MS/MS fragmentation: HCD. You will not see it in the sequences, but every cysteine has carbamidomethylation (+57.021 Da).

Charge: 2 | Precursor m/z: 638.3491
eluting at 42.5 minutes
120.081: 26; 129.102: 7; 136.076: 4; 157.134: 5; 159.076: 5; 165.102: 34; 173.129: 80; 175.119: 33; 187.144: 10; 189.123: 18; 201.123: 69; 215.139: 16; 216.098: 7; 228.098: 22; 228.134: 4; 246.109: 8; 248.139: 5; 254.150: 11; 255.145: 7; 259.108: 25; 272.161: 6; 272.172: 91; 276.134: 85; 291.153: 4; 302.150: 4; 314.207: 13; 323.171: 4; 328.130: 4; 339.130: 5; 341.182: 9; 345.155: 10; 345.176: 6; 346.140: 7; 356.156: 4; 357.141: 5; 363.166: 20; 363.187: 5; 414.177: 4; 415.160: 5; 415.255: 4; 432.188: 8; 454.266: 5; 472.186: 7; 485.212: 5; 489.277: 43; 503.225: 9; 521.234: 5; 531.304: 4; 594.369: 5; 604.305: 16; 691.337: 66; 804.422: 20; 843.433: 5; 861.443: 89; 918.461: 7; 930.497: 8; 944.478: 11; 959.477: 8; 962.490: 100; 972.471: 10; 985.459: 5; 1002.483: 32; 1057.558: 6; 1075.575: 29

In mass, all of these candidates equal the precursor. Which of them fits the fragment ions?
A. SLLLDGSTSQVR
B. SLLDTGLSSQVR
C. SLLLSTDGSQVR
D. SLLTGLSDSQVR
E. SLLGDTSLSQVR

Best fit: D

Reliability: very high
Interpreted peaks: 175.119 (y1+ +R); 489.277 (y4+ +SQV); 604.305 (y5+ +D); 691.337 (y6+ +S); 804.422 (y7+ +L); 861.443 (y8+ +G); 962.490 (y9+ +T); 1075.575 (y10+ +L); 201.123 (b2+ +SL); 314.207 (b3+ +L); 415.255 (b4+ +T); 843.433 (y8-H2O+); 944.478 (y9-H2O+); 1057.558 (y10-H2O+); 454.266 (b5-H2O+); 173.129 (a2+); 159.076 (internal TG); 187.144 (internal LT-CO); 215.139 (internal LT); 216.098 (internal SQ); 228.134 (internal QV); 254.150 (internal LTG-H2O); 272.161 (internal LTG)